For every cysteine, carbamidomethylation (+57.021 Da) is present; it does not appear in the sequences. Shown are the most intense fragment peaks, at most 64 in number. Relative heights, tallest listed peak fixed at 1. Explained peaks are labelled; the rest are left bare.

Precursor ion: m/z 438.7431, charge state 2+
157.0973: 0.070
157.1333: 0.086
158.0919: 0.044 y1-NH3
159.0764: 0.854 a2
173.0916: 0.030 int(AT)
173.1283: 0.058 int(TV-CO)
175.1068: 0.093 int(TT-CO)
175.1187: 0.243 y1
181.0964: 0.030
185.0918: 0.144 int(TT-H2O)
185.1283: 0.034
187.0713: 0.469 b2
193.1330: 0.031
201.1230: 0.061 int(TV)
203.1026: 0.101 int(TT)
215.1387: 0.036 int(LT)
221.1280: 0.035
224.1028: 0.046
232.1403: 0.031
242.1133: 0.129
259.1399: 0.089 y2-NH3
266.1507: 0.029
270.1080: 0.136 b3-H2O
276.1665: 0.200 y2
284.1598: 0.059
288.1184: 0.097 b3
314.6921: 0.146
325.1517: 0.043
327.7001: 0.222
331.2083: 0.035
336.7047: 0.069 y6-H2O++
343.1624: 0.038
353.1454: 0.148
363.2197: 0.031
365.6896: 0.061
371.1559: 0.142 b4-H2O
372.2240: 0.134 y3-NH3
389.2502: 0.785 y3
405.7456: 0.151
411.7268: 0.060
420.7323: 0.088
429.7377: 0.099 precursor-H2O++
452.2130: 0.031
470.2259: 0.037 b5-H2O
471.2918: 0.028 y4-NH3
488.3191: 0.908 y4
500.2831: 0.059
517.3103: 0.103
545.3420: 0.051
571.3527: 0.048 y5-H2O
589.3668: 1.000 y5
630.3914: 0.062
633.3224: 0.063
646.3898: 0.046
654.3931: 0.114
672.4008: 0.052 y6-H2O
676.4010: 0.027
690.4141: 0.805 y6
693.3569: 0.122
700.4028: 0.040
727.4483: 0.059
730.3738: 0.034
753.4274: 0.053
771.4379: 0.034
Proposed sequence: DATTVLTR
P(correct): 0.99
Next best: none
PTMs: none | Mass error: +0.5 ppm | Bond coverage: 6 of 7 | Observed mass: 875.472 Da | Order not fixed by the main ion series: D1-A2

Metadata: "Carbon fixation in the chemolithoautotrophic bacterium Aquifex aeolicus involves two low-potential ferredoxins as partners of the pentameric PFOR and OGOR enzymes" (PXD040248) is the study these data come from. Species sampled: Aquifex aeolicus. The peptides result from digestion with trypsin. Mass spectrometer: Q Exactive. Fragmentation method: HCD.